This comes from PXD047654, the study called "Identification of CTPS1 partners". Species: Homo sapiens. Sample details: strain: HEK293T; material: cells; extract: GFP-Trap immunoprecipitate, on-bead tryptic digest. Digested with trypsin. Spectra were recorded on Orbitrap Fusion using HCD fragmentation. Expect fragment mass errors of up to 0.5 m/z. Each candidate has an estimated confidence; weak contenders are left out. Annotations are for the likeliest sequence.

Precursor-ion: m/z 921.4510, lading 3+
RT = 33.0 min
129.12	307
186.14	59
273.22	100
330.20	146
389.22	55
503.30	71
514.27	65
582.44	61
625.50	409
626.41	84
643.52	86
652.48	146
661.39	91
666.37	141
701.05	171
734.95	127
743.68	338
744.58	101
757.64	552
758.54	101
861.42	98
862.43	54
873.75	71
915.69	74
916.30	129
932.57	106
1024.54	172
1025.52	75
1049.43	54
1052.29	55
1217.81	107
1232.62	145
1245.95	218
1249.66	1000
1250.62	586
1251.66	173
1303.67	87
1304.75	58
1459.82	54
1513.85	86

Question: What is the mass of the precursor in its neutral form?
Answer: 2761.331 Da, obtained as 3 × (m/z − 1.00728).

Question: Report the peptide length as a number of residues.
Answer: Peptide length = 26 residues.

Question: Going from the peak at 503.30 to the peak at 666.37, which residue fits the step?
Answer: Delta = 163.07; match: tyrosine (Y) (residue mass 163.06).

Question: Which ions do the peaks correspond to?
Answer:
ion	m/z
y3 +NQK	389.22
y4 +N	503.30
y5 +Y	666.37
y9	1024.54
y11 +PQ	1249.66
y11 2+	625.50
y13 +PL	1459.82
y16 2+ +KEN	916.30
y23 2+	1245.95
y24 3+ +K	873.75
b3 +SGK	273.22
b4 +G	330.20
b6 +PS	514.27
b7 +F	661.39
b9 +AE	861.42
b10 +A	932.57
b13 +KEN	1303.67
b13 2+	652.48
b14 2+ +P	701.05
b15 +L	1513.85
b15 2+	757.64
b21 2+	1049.43
y1-H2O	129.12
y11-NH3	1232.62
b13-H2O 2+ or b7-H2O	643.52
prec-H2O 3+	915.69
y9 isotope	1025.52
y11 isotope	1250.62
b13 isotope	1304.75

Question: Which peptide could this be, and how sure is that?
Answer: SGKGPSFAEAKENPLPQGSVDYNNQK
P(correct): 99%